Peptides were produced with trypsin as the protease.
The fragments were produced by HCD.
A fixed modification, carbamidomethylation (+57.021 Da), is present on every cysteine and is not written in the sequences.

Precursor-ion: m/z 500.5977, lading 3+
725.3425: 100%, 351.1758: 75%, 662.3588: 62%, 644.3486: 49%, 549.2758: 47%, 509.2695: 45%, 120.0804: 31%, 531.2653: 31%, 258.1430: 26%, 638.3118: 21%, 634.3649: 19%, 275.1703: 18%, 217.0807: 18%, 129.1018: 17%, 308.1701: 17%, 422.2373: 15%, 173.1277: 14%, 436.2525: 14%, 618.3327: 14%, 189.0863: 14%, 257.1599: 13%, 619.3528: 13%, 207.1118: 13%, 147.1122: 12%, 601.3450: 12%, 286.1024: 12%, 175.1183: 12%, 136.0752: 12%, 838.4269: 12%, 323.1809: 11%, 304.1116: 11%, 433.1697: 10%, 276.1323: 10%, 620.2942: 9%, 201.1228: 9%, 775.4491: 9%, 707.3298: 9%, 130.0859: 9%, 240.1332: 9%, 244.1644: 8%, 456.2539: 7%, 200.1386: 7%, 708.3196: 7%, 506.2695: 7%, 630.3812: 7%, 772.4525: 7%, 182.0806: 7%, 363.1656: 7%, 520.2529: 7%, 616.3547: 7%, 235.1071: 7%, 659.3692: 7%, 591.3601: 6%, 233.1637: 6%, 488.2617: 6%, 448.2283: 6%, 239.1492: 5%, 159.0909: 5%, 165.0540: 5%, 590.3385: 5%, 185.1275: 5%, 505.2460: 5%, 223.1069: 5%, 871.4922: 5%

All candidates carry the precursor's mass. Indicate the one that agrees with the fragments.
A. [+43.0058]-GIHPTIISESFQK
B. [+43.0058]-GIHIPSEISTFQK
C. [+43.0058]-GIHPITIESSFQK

Choice A ([+43.0058]-GIHPTIISESFQK). Matched b and y ions per candidate: 12 for A, 4 for B and 10 for C.

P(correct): 0.99
Annotated peaks: {"y6+": 725.3425, "b3+": 351.1758, "b6+": 662.3588, "b6-H2O+": 644.3486, "b5+": 549.2758, "y4+": 509.2695, "immonium F": 120.0804, "b5-H2O+": 531.2653, "y2-NH3+": 258.1430, "y5+": 638.3118, "a6+": 634.3649, "y2+": 275.1703, "int SE": 217.0807, "y1-H2O+": 129.1018, "y3+": 422.2373, "int IS-CO": 173.1277, "int SE-CO": 189.0863, "y2-H2O+": 257.1599, "int SF-CO": 207.1118, "y1+": 147.1122, "int SES-H2O": 286.1024, "y7+": 838.4269, "a3+": 323.1809, "int SES": 304.1116, "int FQ": 276.1323, "int IS": 201.1228, "b7+": 775.4491, "y6-H2O+": 707.3298, "y1-NH3+": 130.0859, "y6-NH3+": 708.3196, "int SFQ": 363.1656, "int SF": 235.1071, "b4+": 448.2283}